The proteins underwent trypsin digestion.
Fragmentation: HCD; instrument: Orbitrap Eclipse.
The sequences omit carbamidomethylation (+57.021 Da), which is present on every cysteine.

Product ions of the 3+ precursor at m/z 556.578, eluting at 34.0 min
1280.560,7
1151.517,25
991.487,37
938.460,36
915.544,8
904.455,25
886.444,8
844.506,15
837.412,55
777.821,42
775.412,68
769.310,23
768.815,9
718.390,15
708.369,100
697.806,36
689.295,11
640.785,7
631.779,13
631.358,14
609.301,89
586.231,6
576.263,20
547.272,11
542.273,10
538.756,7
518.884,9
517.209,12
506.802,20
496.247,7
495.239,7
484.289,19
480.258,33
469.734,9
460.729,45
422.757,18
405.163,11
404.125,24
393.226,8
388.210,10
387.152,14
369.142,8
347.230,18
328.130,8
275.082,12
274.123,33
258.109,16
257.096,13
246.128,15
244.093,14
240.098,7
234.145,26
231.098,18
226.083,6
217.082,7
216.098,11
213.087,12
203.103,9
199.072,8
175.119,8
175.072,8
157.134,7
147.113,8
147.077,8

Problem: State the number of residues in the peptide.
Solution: 14 residues in total.

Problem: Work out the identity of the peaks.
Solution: 147.113: y1, 199.072: internal SE-H2O, 216.098: internal NE-CO, 217.082: internal SE, 226.083: internal NE-H2O, 234.145: y2, 244.093: internal NE, 246.128: a2, 274.123: b2, 275.082: internal CN, 347.230: y3, 388.210: y7^2, 404.125: internal CNE, 484.289: y4, 496.247: y9^2, 517.209: b4, 518.884: y13^3, 576.263: y10^2, 631.358: y5, 631.779: y11-H2O^2, 640.785: y11^2, 689.295: y12-NH3^2, 697.806: y12^2, 718.390: y6, 768.815: y13-H2O^2, 769.310: y13-NH3^2, 775.412: y7, 777.821: y13^2, 886.444: y8-H2O, 904.455: y8, 991.487: y9, 1151.517: y10, 1280.560: y11

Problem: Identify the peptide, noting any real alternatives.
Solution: LCNECSEGSFHLSK (0.99)
Probably co-isolated: SSTEVESFAR/2 at m/z 556.77, with 175.072: b2, 175.119: y1, 393.226: y3, 405.163: b4, 480.258: y4, 609.301: y5, 708.369: y6, 837.412: y7, 938.460: y8